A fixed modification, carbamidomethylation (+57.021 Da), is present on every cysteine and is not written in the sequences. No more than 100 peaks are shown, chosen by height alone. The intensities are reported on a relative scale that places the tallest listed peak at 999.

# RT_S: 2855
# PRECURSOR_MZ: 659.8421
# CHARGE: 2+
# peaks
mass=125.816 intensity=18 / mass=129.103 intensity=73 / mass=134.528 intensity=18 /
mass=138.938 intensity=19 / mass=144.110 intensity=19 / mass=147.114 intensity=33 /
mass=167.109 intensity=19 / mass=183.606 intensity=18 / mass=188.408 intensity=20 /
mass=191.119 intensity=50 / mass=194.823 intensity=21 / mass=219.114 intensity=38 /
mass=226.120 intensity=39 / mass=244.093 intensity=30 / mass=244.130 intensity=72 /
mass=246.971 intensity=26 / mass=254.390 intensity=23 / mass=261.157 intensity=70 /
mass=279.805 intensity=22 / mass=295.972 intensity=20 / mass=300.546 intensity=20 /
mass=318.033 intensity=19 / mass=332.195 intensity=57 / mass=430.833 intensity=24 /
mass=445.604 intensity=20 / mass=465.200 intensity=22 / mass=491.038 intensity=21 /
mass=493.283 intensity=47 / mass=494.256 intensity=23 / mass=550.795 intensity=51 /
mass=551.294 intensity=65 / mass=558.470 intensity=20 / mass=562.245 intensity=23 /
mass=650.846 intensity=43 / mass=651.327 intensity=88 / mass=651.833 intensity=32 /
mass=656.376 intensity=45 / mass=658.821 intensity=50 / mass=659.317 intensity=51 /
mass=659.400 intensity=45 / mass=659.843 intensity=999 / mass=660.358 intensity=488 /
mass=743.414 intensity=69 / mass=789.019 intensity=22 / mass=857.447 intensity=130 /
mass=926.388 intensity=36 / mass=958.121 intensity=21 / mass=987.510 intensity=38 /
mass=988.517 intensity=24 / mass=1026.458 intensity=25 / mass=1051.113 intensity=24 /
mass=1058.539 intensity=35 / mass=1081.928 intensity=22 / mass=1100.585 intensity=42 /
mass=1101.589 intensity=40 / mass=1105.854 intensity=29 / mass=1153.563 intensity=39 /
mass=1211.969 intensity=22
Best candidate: AFDKNSPNIANK [99%]
Modified residues: none
Precursor mass error: +1.5 ppm
Backbone bonds with an ion: 8 of 11
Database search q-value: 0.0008
Protein: Acyl carrier protein, mitochondrial (ACP1, P32463)
Position in protein: 55-66
Observed mass: 1317.670 Da
What each peak is:
129.103,y1-H2O
147.114,y1
191.119,a2
219.114,b2
244.130,y2-NH3
261.157,y2
332.195,y3
493.283,y9²⁺
494.256,b9²⁺
550.795,y10²⁺
551.294,y10²⁺ iso1
650.846,precursor-H2O²⁺
651.327,precursor-NH3²⁺
651.833,precursor-NH3²⁺ iso1
656.376,y6
659.843,precursor²⁺
743.414,y7
857.447,y8
987.510,b9
988.517,b9 iso1
1058.539,b10
1100.585,y10
1101.589,y10 iso1

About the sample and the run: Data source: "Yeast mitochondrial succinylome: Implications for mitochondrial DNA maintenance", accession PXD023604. Material from Saccharomyces cerevisiae was analysed. Experimental condition: material: mitochondria (mitoplasts); genotype: wild type; extract: anti-succinyllysine enrichment. Peptides were produced with trypsin as the protease. Fragmentation was carried out by HCD, with LTQ Orbitrap Elite as the instrument.